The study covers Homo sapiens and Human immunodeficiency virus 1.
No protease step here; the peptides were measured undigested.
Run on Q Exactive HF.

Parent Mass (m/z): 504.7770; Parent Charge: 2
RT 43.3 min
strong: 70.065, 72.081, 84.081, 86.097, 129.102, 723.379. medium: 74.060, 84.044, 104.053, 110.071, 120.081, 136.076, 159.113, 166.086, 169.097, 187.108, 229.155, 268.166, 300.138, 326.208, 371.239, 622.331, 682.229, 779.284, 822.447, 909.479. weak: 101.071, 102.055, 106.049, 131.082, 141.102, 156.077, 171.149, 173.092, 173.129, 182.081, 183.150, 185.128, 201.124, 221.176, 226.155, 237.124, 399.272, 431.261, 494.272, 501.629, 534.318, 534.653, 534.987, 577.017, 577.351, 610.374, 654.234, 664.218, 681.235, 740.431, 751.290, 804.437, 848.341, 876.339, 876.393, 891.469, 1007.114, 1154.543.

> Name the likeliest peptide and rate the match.
VSVTQRTAF
Estimated probability: 99%
Also possible: nothing close

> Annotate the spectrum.
166.086 y1; 237.124 y2; 494.272 y4; 622.331 y5; 723.379 y6; 822.447 y7; 909.479 y8; 187.108 b2; 804.437 y7-H2O; 891.469 y8-H2O; 169.097 b2-H2O; 268.166 b3-H2O; 159.113 a2; 72.081 immonium V; 74.060 immonium T; 84.044 immonium Q-NH3; 101.071 immonium Q; 120.081 immonium F

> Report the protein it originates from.
Fanconi anemia group I protein (FANCI, Q9NVI1, Homo sapiens), residues 949 to 957.

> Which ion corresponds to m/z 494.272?
mz=494.272; ion=y4; description=the last 4 residues (RTAF), charge 1+

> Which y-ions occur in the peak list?
y1, y2, y4, y5, y6, y7 and y8.

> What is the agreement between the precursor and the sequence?
From the calculated m/z, 504.7773, an error of -0.5 ppm follows.